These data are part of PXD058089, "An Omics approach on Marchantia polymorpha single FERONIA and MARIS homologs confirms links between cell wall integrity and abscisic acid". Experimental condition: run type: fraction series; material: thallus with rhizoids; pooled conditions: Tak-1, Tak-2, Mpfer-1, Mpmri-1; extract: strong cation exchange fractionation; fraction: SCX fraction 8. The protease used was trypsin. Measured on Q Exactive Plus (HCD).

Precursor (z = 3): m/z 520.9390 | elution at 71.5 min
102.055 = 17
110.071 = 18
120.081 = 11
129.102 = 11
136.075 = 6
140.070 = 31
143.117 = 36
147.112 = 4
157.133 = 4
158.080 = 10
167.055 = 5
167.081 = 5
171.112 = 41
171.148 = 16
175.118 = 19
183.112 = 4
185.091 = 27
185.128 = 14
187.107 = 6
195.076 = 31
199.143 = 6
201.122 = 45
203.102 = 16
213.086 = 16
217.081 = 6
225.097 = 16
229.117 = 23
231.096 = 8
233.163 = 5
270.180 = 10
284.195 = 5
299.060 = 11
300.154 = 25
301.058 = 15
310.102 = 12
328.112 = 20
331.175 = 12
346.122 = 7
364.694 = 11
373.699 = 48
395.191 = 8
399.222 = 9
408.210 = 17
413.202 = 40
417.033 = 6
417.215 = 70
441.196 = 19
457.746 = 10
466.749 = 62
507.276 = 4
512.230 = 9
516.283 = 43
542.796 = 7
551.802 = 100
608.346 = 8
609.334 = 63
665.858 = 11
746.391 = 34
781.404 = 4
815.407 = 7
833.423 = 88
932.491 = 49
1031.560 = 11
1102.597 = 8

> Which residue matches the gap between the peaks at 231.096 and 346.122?
The separation is 115.026, consistent with aspartate (D) at residue mass 115.027.

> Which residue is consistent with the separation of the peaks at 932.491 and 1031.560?
Here the gap is 99.069, a match for valine (V) with its residue mass of 99.068.

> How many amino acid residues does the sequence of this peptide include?
Number of residues: 14.

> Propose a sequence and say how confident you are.
1) ETDIAVVSHSSFLR: 99%

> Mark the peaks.
a1 (102.055), imm. H (110.071), imm. F (120.081), int. AV-CO (143.117), int. IA-CO (157.133), int. AV (171.112), int. VV-CO (171.148), y1 (175.118), int. IA (185.128), int. VS (187.107), int. VV (199.143), int. DI-CO (201.122), a2 (203.102), b2-H2O (213.086), int. TD (217.081), int. SH (225.097), int. DI (229.117), b2 (231.096), int. AVV (270.180), int. IAV (284.195), int. DIA (300.154), b3-H2O (328.112), b3 (346.122), y6-H2O²⁺ (364.694), y6²⁺ (373.699), int. DIAV (399.222), y7-H2O²⁺ (408.210), y7²⁺ (417.215), b4-H2O (441.196), y8-H2O²⁺ (457.746), y8²⁺ (466.749), y9-H2O²⁺ (507.276), b5-H2O (512.230), y9²⁺ (516.283), y10-H2O²⁺ (542.796), y10²⁺ (551.802), y11²⁺ (608.346), y5 (609.334), y12²⁺ (665.858), y6 (746.391), b8 (815.407), y7 (833.423), y8 (932.491), y9 (1031.560), y10 (1102.597)

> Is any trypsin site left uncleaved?
No site was missed.

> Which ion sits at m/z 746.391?
It is y6 at m/z 746.391: the last 6 residues (HSSFLR), charge 1+.